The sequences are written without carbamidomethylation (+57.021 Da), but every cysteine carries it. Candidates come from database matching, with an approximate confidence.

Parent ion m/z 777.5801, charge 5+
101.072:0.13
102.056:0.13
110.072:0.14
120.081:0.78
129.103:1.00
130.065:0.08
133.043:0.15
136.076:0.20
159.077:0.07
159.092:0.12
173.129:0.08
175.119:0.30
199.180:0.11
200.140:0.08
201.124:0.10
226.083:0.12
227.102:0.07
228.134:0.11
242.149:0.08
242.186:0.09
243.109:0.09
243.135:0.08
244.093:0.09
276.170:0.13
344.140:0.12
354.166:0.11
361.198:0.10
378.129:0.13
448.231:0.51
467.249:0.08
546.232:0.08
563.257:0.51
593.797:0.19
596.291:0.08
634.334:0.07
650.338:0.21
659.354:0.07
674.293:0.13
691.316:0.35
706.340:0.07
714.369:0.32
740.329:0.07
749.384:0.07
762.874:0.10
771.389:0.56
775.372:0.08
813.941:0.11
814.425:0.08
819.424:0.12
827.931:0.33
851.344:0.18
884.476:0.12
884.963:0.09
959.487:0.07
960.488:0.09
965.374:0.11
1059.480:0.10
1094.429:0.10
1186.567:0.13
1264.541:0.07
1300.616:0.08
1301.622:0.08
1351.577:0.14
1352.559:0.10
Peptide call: IKDAFDRNPELQNLLLDDFFKSAVENCQDSWR
Conf.: 99%
PTMs: only the fixed ones; Elemental formula: C171H259N47O55S; Theoretical neutral mass: 3882.8635 Da; Precursor mass error: +0.1 ppm; Matched intensity: 68%; Protein match: 6-phosphogluconate dehydrogenase, decarboxylating (PGD, P52209); Protein positions: 376-407; Protein's organism: Homo sapiens; Neutral mass: 3882.864 Da; Order not fixed by the main ion series: I1-K2, A4-N8, P9-E10, L16-F20, A23-V24, E25-N26
Identified fragments: Imm-Q = 101.07, Imm-E = 102.06, Imm-F = 120.08, Imm-C(cam) = 133.04, internal-SA = 159.08, Imm-W = 159.09, y1 = 175.12, internal-NL-CO = 200.14, internal-EN-H2O = 226.08, internal-PE = 227.10, internal-NL = 228.13, internal-LQ = 242.15, b2 = 242.19, internal-QN = 243.11, internal-EL = 243.14, internal-EN = 244.09, internal-FK = 276.17, y2 = 361.20, internal-DDF = 378.13, y3 = 448.23, y4-NH3 = 546.23, y4 = 563.26, b10²⁺ = 593.80, b11²⁺ = 650.34, y5-NH3 = 674.29, y5 = 691.32, y29⁵⁺ = 706.34, b12²⁺ = 714.37, y12²⁺ = 740.33, b13-NH3²⁺ = 762.87, b13²⁺ = 771.39, b14-NH3²⁺ = 819.42, b14²⁺ = 827.93, y6 = 851.34, b15²⁺ = 884.48, b8 = 960.49, y8 = 1094.43, y10 = 1264.54, y11 = 1351.58

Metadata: The sample was obtained from Homo sapiens. Conditions of this sample: material: peripheral blood mononuclear cells; treatment: inflammatory stimulation; extract: cytoplasmic protein fraction; method: Q Exactive, shotgun LC-MS/MS. Cleaved with trypsin. The method of fragmentation was HCD.